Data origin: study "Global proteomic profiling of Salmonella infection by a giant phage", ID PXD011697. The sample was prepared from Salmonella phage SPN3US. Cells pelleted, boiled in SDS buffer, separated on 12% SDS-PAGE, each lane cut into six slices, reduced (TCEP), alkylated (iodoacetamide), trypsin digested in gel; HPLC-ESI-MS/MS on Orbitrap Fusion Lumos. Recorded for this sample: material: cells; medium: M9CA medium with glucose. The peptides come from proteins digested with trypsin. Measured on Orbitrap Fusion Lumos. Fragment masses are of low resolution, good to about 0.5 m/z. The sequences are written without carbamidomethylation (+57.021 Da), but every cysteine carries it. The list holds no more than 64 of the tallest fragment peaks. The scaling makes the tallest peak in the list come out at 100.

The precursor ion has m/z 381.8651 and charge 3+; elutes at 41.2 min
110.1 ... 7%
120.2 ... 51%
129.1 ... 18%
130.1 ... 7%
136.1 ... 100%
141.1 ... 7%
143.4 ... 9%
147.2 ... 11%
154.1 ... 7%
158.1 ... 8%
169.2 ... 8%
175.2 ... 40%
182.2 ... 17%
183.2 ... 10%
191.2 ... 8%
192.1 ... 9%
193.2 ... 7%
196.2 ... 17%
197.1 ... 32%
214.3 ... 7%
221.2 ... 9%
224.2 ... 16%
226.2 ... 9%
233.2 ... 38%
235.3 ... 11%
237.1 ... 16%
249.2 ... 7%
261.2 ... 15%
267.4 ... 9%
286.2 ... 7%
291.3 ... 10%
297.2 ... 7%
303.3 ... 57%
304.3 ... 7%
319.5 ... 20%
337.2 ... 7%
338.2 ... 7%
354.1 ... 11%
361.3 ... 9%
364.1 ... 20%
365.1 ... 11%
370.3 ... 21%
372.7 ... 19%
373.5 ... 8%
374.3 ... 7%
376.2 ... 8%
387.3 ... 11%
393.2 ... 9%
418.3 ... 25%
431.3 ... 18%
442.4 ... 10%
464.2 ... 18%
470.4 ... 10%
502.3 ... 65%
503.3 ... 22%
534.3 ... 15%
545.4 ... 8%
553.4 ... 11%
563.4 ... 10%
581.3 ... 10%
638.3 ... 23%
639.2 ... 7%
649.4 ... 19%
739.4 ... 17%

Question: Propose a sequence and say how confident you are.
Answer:
* QLYTGYDKR (99%)

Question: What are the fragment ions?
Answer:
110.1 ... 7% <n/a>
120.2 ... 51% <n/a>
129.1 ... 18% <n/a>
130.1 ... 7% <n/a>
136.1 ... 100% <Imm-Y>
141.1 ... 7% <n/a>
143.4 ... 9% <n/a>
147.2 ... 11% <n/a>
154.1 ... 7% <n/a>
158.1 ... 8% <y1-NH3>
169.2 ... 8% <n/a>
175.2 ... 40% <y1>
182.2 ... 17% <n/a>
183.2 ... 10% <n/a>
191.2 ... 8% <n/a>
192.1 ... 9% <n/a>
193.2 ... 7% <n/a>
196.2 ... 17% <n/a>
197.1 ... 32% <n/a>
214.3 ... 7% <a2>
221.2 ... 9% <n/a>
224.2 ... 16% <b2-H2O>
226.2 ... 9% <n/a>
233.2 ... 38% <n/a>
235.3 ... 11% <n/a>
237.1 ... 16% <n/a>
249.2 ... 7% <n/a>
261.2 ... 15% <n/a>
267.4 ... 9% <n/a>
286.2 ... 7% <y2-NH3>
291.3 ... 10% <y4^2>
297.2 ... 7% <n/a>
303.3 ... 57% <y2>
304.3 ... 7% <n/a>
319.5 ... 20% <n/a>
337.2 ... 7% <n/a>
338.2 ... 7% <n/a>
354.1 ... 11% <n/a>
361.3 ... 9% <n/a>
364.1 ... 20% <n/a>
365.1 ... 11% <n/a>
370.3 ... 21% <y6^2>
372.7 ... 19% <n/a>
373.5 ... 8% <n/a>
374.3 ... 7% <n/a>
376.2 ... 8% <precursor-H2O^3>
387.3 ... 11% <b3-H2O>
393.2 ... 9% <n/a>
418.3 ... 25% <y3>
431.3 ... 18% <n/a>
442.4 ... 10% <n/a>
464.2 ... 18% <n/a>
470.4 ... 10% <n/a>
502.3 ... 65% <n/a>
503.3 ... 22% <n/a>
534.3 ... 15% <n/a>
545.4 ... 8% <b5-H2O>
553.4 ... 11% <n/a>
563.4 ... 10% <b5>
581.3 ... 10% <y4>
638.3 ... 23% <y5>
639.2 ... 7% <y5+i>
649.4 ... 19% <n/a>
739.4 ... 17% <y6>

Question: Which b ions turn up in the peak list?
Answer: b5.

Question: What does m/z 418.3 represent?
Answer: mz=418.3; ion=y3; description=the last 3 residues (DKR), charge 1+